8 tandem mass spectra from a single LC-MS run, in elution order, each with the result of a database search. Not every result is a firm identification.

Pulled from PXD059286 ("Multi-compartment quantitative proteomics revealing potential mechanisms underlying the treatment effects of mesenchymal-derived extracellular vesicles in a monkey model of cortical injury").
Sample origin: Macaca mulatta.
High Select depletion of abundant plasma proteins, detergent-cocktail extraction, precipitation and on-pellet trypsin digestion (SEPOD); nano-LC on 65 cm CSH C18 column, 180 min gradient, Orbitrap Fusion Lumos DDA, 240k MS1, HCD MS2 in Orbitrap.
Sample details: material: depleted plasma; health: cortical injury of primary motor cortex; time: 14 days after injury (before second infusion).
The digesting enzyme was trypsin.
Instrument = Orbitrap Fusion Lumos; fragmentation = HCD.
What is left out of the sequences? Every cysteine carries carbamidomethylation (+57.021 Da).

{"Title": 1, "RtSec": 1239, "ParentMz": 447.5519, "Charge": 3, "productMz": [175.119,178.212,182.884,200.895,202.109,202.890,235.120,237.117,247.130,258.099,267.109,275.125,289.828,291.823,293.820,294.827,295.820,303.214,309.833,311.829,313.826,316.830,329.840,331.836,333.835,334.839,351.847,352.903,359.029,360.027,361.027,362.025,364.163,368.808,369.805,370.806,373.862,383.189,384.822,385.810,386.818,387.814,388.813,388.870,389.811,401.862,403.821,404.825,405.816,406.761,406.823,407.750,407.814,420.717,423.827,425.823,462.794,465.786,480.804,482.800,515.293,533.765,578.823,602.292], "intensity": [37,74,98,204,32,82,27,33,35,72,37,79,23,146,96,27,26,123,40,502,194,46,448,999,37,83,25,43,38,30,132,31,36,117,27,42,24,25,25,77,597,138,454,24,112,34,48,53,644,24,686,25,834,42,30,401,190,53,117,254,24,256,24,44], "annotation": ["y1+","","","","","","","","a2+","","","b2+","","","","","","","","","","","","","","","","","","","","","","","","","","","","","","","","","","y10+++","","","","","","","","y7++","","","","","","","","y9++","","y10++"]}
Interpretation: HHPEHMSGRPR, probability 90%
Formula: C55H85N23O15S | Explained intensity: 6% | Bond coverage: 4 of 10

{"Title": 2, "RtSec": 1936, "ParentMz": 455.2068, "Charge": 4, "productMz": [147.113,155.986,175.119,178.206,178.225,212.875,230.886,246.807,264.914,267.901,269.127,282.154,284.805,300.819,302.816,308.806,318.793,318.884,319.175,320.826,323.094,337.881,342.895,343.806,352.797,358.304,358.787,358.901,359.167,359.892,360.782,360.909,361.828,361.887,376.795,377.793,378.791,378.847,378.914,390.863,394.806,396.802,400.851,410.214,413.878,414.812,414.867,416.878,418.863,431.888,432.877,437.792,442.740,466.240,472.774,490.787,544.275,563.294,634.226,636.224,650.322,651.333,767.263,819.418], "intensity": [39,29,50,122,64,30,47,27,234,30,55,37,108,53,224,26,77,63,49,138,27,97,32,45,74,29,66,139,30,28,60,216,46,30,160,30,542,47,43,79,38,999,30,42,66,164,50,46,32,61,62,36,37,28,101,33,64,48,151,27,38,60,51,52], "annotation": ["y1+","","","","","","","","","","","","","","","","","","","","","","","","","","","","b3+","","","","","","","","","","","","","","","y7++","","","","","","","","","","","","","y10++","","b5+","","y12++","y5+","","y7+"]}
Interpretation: SRDCDPPGNPAHGYFK, probability 90%
Formula: C78H112N24O25S | Explained intensity: 8% | Bond coverage: 7 of 15

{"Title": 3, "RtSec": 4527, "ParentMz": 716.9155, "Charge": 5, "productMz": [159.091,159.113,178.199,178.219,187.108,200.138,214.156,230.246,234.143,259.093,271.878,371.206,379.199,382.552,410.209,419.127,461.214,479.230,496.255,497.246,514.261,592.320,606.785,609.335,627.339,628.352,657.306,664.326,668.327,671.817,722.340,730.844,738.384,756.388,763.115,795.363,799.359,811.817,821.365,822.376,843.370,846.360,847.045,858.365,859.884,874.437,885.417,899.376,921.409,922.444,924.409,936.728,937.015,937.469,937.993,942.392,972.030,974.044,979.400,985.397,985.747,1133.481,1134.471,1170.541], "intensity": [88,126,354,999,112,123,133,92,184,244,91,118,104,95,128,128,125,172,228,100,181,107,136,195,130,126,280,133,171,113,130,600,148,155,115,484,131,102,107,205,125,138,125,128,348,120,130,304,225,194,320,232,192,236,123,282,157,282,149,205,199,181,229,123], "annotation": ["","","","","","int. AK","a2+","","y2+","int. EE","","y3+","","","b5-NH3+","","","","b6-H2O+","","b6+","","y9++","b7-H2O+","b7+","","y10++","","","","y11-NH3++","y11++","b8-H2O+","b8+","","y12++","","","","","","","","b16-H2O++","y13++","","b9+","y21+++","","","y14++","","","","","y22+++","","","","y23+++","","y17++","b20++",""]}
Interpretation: QLGAGSIEECAAKCEEEEEFTCRSFQYHSK, probability 90%
Formula: C149H226N42O55S3 | Explained intensity: 47% | Bond coverage: 13 of 29

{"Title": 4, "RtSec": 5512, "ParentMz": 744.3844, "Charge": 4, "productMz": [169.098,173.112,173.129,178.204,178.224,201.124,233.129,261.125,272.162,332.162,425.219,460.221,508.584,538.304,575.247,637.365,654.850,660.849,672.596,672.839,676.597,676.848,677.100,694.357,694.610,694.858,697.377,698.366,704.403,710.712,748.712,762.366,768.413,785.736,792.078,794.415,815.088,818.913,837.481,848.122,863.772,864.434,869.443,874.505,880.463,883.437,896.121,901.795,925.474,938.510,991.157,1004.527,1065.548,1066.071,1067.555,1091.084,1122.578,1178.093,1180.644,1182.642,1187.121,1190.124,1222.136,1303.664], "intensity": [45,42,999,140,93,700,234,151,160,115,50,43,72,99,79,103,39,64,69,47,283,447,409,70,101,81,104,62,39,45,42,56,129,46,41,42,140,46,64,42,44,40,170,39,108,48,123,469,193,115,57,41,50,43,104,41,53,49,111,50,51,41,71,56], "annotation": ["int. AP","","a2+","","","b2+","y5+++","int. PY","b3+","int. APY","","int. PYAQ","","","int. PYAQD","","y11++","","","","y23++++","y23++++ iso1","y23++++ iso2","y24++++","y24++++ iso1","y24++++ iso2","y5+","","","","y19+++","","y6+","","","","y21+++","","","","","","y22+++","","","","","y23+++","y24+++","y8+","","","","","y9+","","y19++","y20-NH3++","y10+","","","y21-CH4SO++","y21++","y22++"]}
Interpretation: SLAPYAQDAQEKLNHQLEGLAFQM[Oxidation]KK, probability 90%
Formula: C131H208N36O41S | Explained intensity: 74% | Bond coverage: 11 of 25

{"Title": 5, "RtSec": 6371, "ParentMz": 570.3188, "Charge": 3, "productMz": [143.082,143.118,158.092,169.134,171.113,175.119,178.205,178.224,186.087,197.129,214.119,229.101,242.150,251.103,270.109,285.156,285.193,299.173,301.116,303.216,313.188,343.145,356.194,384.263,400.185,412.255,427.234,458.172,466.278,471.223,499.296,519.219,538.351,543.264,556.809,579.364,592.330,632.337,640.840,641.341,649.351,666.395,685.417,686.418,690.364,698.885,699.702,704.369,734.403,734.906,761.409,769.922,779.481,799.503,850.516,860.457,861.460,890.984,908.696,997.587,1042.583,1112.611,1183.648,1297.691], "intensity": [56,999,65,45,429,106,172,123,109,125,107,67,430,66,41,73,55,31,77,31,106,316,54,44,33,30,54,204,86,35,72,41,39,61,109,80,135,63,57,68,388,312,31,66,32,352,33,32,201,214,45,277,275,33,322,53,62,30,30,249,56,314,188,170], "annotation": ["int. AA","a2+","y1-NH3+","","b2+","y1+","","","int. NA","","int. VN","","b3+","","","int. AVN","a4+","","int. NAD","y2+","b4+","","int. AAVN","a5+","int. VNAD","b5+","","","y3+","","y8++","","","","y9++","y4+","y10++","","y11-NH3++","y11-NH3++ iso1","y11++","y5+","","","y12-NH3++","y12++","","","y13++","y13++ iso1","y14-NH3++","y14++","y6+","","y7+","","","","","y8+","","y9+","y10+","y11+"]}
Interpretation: GLAAVNADFALSLYKR, probability 99%
Formula: C78H125N21O22 | Explained intensity: 78% | Bond coverage: 14 of 15

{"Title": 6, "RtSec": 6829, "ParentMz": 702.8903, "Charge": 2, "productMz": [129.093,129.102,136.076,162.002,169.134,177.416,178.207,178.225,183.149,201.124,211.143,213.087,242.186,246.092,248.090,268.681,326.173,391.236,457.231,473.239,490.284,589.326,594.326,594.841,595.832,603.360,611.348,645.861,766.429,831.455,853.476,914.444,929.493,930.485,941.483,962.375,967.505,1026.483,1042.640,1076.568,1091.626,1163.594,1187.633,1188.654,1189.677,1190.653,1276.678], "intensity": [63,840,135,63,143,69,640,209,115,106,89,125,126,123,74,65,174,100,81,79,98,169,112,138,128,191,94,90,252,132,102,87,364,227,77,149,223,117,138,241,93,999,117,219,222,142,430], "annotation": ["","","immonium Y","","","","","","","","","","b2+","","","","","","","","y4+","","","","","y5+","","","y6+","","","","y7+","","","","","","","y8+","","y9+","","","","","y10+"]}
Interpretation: KLSFYYLIMAR, probability 99%
Formula: C68H105N15O15S | Explained intensity: 32% | Bond coverage: 7 of 10

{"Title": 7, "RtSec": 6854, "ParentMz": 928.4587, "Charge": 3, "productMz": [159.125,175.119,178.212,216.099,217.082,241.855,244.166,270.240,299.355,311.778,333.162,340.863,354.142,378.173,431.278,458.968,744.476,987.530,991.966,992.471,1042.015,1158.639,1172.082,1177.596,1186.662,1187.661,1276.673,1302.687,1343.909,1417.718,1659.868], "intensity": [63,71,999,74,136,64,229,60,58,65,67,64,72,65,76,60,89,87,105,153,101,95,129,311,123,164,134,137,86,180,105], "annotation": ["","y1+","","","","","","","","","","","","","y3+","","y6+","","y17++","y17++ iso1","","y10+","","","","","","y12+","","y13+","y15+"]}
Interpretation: ANQQFLVYCEIDGSGNGWTVLQKR, probability 90%
Formula: C122H187N35O38S | Explained intensity: 24% | Bond coverage: 8 of 23

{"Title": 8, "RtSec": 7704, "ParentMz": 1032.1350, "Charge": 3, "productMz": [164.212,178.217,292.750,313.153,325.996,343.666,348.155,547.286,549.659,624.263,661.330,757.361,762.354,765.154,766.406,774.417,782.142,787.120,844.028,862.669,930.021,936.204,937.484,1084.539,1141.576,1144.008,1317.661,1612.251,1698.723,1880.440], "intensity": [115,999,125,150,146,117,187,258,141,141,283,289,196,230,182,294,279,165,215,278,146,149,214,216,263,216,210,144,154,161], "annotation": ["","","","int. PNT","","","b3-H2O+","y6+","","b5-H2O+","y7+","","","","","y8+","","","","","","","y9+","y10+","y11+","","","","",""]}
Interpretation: YTTFEYPNTINFSCNTGFYLNGANSAK, probability 60%; alternatively other, probability 40%